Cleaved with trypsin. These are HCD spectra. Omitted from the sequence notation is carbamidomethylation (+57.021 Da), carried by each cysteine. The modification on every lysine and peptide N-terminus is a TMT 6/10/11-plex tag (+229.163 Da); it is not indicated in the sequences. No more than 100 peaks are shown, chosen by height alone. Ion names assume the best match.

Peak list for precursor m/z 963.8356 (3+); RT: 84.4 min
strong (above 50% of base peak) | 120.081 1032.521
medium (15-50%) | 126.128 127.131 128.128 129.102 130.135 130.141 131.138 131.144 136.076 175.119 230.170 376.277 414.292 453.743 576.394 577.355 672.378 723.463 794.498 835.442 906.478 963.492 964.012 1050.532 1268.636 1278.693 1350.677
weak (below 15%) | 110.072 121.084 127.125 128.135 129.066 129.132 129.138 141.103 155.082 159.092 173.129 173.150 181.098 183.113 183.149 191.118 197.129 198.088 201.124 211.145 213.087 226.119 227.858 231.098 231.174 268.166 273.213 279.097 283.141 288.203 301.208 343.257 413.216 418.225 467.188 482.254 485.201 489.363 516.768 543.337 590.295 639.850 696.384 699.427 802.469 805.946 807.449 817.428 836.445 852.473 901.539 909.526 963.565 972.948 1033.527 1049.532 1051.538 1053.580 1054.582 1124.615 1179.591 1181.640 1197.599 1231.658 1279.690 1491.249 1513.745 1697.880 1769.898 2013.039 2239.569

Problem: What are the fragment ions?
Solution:
ion	m/z
y1 +K	376.277
y2 +L	489.363
y3 +S	576.394
y4 +F	723.463
y5 +A	794.498
y6 +D	909.526
y8 +GS	1053.580
y9 +A	1124.615
y10 +G	1181.640
y11 +P	1278.693
y11 2+	639.850
b1 +L	343.257
b2 +A	414.292
b3 +Q[+0.9840]	543.337
b4 +E	672.378
b5 +Y	835.442
b6 +A	906.478
b8 +GS	1050.532
b9 +F	1197.599
b10 +A	1268.636
b5-H2O	817.428
b8-H2O	1032.521
b9-H2O	1179.591
a5	807.449
internal-AG	129.066
internal-PG	155.082
internal-SL-CO	173.129
internal-SL-H2O	183.113
internal-SL	201.124
internal-TE-H2O	213.087
internal-PGA	226.119
internal-TE	231.098
internal-PGAG	283.141
internal-PGAGSD	485.201
Imm-F	120.081
Imm-Y	136.076
tag ion	230.170
tag reporter	126.128
tag reporter	127.125
tag reporter	127.131
tag reporter	128.128
tag reporter	128.135
tag reporter	129.132
tag reporter	129.138
tag reporter	130.135
tag reporter	130.141
tag reporter	131.138
tag reporter	131.144
Imm-F iso1	121.084
tag ion iso1	231.174
b5 iso1	836.445
b8-H2O iso1	1033.527
b8 iso1	1051.538
y8 iso1	1054.582
y11 iso1	1279.690

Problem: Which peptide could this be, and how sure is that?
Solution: LAQ[+0.9840]EYAGSFALTEPGAGSDAFSLK
Certainty: secure, 99%

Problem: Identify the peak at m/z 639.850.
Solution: The ion y11 2+ gives the peak at m/z 639.850; it corresponds to the last 11 residues (PGAGSDAFSLK), charge 2+.

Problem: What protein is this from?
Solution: Short/branched chain specific acyl-CoA dehydrogenase, mitochondrial (CG3902, Q95U46), residues 146 to 169 (shared; other genes: 1).

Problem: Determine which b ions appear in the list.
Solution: b1, b2, b3, b4, b5, b6, b8, b9 and b10.